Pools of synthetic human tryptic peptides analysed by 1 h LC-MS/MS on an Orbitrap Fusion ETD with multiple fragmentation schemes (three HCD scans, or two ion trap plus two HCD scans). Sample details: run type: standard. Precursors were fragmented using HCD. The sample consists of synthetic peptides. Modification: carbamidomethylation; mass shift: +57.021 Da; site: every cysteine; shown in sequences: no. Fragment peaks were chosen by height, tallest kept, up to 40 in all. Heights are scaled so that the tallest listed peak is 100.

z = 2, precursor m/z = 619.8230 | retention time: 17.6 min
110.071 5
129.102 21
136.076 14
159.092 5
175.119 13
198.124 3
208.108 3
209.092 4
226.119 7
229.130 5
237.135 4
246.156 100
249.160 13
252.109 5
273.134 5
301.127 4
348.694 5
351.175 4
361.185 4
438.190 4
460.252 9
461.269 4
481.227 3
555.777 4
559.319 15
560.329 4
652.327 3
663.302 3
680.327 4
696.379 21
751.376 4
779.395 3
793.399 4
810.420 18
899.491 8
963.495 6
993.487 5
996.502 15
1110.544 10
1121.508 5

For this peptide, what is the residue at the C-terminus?
Arginine [R].

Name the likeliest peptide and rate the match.
KNWNHVVDAR (very high)

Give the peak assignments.
175.119 → y1
246.156 → y2
361.185 → y3
460.252 → y4
559.319 → y5
696.379 → y6
348.694 → y6^2
810.420 → y7
996.502 → y8
1110.544 → y9
555.777 → y9^2
680.327 → b5
779.395 → b6
993.487 → b8
229.130 → y2-NH3
793.399 → y7-NH3
226.119 → b2-NH3
663.302 → b5-NH3
652.327 → a5
237.135 → int(HV)
252.109 → int(NH)
351.175 → int(NHV)
438.190 → int(WNH)
110.071 → imm H
159.092 → imm W